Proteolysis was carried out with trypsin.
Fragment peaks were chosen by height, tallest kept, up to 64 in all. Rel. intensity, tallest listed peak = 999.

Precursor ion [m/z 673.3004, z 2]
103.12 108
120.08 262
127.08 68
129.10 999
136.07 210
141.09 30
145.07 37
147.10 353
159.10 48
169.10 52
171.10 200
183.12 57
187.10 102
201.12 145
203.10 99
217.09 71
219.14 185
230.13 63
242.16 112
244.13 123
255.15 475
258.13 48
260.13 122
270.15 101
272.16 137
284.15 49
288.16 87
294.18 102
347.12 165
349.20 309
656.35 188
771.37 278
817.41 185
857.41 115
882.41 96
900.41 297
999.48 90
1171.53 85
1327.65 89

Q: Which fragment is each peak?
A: 900.41 = y8, 771.37 = y7, 120.08 = imm F, 136.07 = imm Y, 656.35 = y6, 347.12 = b4, 882.41 = y8-H2O, 999.48 = y9, 1171.53 = y11

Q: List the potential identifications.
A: SSGDVEN[Deamidated]GAAYFK
Reliability: 0.99